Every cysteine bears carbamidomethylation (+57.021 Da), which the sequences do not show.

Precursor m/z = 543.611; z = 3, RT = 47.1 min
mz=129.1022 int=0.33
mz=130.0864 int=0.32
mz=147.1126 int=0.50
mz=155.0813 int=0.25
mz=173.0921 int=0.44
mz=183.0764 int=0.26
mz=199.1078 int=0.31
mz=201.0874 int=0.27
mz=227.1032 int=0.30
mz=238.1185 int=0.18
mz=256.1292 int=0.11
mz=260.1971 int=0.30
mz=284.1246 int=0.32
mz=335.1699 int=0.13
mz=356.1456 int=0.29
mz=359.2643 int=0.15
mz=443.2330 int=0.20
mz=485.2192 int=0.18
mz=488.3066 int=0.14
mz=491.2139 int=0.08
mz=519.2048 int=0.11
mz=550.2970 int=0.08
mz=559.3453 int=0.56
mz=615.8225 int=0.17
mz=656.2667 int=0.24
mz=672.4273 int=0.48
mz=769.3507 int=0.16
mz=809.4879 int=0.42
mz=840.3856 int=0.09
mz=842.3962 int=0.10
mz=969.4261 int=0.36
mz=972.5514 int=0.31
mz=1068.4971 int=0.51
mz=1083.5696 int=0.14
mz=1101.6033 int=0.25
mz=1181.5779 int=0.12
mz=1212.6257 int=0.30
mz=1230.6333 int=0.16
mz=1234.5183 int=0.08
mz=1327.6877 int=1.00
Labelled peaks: 129.1022: y1-H2O; 130.0864: y1-NH3; 147.1126: y1; 173.0921: a2; 183.0764: b2-H2O; 199.1078: internal-TP; 201.0874: b2; 227.1032: internal-PE; 260.1971: y2; 284.1246: b3-H2O; 356.1456: internal-PEE; 359.2643: y3; 443.2330: y11+++; 488.3066: y4; 519.2048: internal-PEEY; 559.3453: y5; 615.8225: y10++; 656.2667: internal-PEEYH; 672.4273: y6; 769.3507: internal-PEEYHL; 809.4879: y7; 972.5514: y8; 1101.6033: y9; 1212.6257: y10-H2O; 1230.6333: y10; 1327.6877: y11
Top candidate: EATPEEYHLAEVLK 0.99
Elemental formula: C73H113N17O25; Explained intensity: 78%; Backbone bonds with an ion: 12 of 13; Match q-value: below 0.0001; Protein: DUF6987 domain-containing protein (SMACR_01815, A0A8S9A5T4); Protein positions: 850-863; Organism: Sordaria macrospora; Order taken from the database: E1-A2

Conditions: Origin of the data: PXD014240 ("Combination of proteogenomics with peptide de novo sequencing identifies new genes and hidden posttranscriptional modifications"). This sample is of Sordaria macrospora origin. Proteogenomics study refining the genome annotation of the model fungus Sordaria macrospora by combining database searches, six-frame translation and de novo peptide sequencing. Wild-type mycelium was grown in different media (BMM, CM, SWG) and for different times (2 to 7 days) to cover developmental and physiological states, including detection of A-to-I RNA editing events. Experimental condition: strain: R19027 (wild type); genotype: wild type; genome: PRJNA391581; material: mycelium; time: 7 days; medium: BMM liquid medium; method: trypsin digestion, pH 8. The peptides result from digestion with trypsin.